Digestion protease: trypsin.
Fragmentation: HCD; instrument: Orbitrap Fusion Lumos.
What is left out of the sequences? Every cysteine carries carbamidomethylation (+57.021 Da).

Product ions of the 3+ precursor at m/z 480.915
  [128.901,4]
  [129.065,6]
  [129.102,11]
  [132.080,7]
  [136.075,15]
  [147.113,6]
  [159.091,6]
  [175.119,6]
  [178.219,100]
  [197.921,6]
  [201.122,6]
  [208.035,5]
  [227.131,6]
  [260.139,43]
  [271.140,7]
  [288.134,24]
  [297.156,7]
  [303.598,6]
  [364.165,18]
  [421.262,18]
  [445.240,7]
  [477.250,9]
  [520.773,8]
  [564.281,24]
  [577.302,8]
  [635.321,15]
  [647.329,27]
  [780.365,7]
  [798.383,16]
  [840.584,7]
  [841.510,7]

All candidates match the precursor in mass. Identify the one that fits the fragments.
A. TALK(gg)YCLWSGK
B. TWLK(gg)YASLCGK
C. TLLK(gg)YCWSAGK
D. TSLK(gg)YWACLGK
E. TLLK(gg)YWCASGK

Answer: B
Count the b and y ions that match: 2 for A, 8 for B, 1 for C, 2 for D and 1 for E.

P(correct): 99%
Fragment matches: 129.10 -> y1-H2O | 136.08 -> imm Y | 147.11 -> y1 | 159.09 -> imm W | 201.12 -> internal SL | 260.14 -> a2 | 288.13 -> b2 | 364.17 -> y3 | 477.25 -> y4 | 564.28 -> y5 | 577.30 -> y9++ | 635.32 -> y6 | 780.37 -> y7-H2O | 798.38 -> y7